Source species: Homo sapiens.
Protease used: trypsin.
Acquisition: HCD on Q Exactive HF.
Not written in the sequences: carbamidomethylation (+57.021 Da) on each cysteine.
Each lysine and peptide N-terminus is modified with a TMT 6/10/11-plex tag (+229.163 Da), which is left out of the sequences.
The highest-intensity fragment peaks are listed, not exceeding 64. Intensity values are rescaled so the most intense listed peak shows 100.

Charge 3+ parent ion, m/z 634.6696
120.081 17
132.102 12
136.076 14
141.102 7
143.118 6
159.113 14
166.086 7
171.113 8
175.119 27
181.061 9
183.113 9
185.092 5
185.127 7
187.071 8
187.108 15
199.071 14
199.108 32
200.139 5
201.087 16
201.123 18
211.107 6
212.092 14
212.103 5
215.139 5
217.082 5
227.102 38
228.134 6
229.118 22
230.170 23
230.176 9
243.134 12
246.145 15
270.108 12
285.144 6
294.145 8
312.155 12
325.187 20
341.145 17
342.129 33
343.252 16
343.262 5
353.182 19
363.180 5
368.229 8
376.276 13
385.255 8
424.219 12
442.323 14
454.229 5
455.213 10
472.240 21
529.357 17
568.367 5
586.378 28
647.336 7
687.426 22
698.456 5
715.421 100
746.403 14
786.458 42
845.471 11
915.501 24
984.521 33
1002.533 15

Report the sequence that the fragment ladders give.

Precursor m/z 634.6696, charge 3+, neutral mass 1900.987 Da.

Take water plus a proton (19.018) as the start and read the y series from the C-terminus:
y1 132.102: +113.084 = L/I
y2 246.145: +114.043 = N
y4 472.240: +226.095 = possibly E + P (order not shown)
Last y ion to whole peptide (MH+): 1429.75 = a stretch that the mass alone does not identify

b series, reading in from the N-terminus, initial value a proton (1.007):
b1 343.252: +342.245 = L/I with the terminal +229.16
b2 442.323: +99.071 = V
b3 529.357: +87.034 = S
b4 586.378: +57.021 = G
b5 715.421: +129.043 = E
b6 786.458: +71.037 = A
b7 915.501: +129.043 = E
b8 1002.533: +87.032 = S

Across the two ladders, b 1002.533 to the complement of y 472.240: 428.23 = a stretch that the mass alone does not identify

The steps fix LVSGEAES[428.23 Da][226.095 Da]NL, where a mass stands for residues that they leave open. L = Leu or Ile.

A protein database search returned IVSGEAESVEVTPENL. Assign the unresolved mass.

428.23: VEVT, 428.227 by calculation
226.095: PE, 226.095 by calculation
Its calculated mass is 1900.983 Da, and the precursor gives 1900.987.

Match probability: 99%
Fragment ions: 715.421 -> b5 | 786.458 -> b6 | 984.521 -> b8-H2O | 586.378 -> b4 | 915.501 -> b7 | 230.170 -> tag ion | 229.118 -> y2-NH3 | 687.426 -> a5 | 472.240 -> y4 | 341.145 -> internal PEN | 529.357 -> b3 | 343.252 -> b1 | 246.145 -> y2 | 1002.533 -> b8 | 442.323 -> b2 | 132.102 -> y1 | 455.213 -> y4-NH3 | 228.134 -> y2-H2O | 454.229 -> y4-H2O | 568.367 -> b4-H2O